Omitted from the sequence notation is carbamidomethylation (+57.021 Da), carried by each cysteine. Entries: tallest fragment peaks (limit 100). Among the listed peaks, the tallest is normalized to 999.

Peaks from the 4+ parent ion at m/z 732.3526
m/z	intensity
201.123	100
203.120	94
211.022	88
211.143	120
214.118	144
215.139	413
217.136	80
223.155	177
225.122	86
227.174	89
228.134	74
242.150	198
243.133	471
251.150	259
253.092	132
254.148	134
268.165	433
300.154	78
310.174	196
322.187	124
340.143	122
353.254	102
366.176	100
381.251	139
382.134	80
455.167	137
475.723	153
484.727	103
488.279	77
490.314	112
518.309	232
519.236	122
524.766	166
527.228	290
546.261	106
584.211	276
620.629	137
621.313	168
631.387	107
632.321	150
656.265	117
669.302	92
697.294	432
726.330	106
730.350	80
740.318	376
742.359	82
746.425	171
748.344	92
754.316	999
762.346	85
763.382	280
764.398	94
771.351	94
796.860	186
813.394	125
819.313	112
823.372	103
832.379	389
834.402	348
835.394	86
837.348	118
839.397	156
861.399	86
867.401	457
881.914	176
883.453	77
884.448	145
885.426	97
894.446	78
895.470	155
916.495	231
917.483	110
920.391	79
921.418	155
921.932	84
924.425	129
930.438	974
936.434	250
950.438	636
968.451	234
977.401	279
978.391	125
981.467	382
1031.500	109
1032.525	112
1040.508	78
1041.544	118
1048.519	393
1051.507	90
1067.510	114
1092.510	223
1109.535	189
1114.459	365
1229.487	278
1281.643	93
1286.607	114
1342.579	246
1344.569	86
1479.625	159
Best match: AMHDELGITVPVALHLDHGTYEGCYK
Match confidence: very high
Mods: only the fixed ones
Theoretical neutral mass: 2925.3789 Da
Precursor mass error: +0.8 ppm
Intensity explained: 60%
Bond coverage: 19 of 25
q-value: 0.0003
Precursor neutral mass: 2925.381 Da
Peak annotations: 201.123 (TV internal) | 215.139 (IT internal) | 223.155 (LH-28 internal) | 225.122 (EL-18 internal) | 243.133 (EL internal) | 251.150 (LH internal) | 253.092 (HD internal) | 268.165 (PVA internal) | 300.154 (ELG internal) | 310.174 (y2) | 322.187 (ALH internal) | 340.143 (b3) | 366.176 (HLD internal) | 381.251 (PVAL internal) | 382.134 (HDE internal) | 455.167 (b4) | 475.723 (b9-18^2+) | 484.727 (b9^2+) | 518.309 (PVALH internal) | 527.228 (y4) | 584.211 (b5) | 620.629 (y16^3+) | 631.387 (PVALHL internal) | 632.321 (b12^2+) | 656.265 (y5) | 669.302 (a6) | 697.294 (b6) | 740.318 (y12^2+) | 754.316 (b7) | 796.860 (y13^2+) | 823.372 (y14-18^2+) | 832.379 (y14^2+) | 867.401 (b8) | 881.914 (y15^2+) | 921.932 (y16-17^2+) | 930.438 (y16^2+) | 950.438 (b9-18) | 968.451 (b9) | 977.401 (y8) | 1067.510 (b10) | 1114.459 (y9) | 1229.487 (y10) | 1342.579 (y11) | 1479.625 (y12)

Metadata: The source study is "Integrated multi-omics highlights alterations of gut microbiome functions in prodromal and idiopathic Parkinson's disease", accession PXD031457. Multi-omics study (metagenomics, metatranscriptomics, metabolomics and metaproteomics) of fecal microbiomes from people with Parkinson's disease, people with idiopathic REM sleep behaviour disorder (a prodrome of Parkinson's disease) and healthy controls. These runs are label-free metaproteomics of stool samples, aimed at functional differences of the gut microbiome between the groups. Conditions of this sample: organism: human gut metagenome; material: feces. The protease used was trypsin. Spectrometer: Q Exactive HF.